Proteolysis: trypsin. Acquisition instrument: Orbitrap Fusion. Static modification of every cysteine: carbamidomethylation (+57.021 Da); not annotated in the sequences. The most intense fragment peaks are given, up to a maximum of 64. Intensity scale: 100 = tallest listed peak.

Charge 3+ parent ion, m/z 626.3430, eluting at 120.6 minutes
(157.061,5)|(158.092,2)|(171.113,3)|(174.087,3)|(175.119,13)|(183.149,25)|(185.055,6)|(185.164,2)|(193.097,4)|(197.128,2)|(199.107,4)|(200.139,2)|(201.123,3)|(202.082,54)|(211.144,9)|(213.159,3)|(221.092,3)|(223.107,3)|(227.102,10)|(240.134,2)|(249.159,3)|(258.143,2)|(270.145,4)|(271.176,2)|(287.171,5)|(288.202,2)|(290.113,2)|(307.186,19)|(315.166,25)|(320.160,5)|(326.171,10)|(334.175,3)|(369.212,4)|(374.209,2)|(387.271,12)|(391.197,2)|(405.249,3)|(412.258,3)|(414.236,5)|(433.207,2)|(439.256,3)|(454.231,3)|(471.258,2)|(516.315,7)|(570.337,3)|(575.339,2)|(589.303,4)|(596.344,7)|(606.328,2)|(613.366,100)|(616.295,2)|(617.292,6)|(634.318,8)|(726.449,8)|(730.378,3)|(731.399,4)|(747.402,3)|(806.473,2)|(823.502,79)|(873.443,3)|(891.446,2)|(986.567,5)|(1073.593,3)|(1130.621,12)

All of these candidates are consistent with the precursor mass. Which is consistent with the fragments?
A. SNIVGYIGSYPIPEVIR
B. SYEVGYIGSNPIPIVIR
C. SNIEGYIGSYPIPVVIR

The peptide is SNIVGYIGSYPIPEVIR (A). The b and y ion matches total 18 for A, 3 for B and 5 for C.

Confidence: 99%
Peak assignments: y1-NH3 158.092, internal-IG 171.113, a2 174.087, y1 175.119, internal-PI-CO 183.149, b2-NH3 185.055, internal-IV-CO 185.164, internal-GY-CO 193.097, internal-PE-CO 199.107, b2 202.082, internal-PI 211.144, internal-IV 213.159, internal-GY 221.092, internal-PE 227.102, internal-IGS-H2O 240.134, internal-IGS 258.143, y2-NH3 271.176, a3 287.171, y2 288.202, y5++ 307.186, b3 315.166, internal-VGY 320.160, internal-PEV 326.171, internal-GYI 334.175, internal-YPI 374.209, y3 387.271, internal-GYIG 391.197, y7++ 412.258, b4 414.236, internal-IPEV 439.256, b5-NH3 454.231, b5 471.258, y4 516.315, y5-NH3 596.344, a6 606.328, y5 613.366, b6-NH3 617.292, b6 634.318, y6 726.449, b7-NH3 730.378, b7 747.402, y7-NH3 806.473, y7 823.502, b9-H2O 873.443, y8 986.567, y9 1073.593, y10 1130.621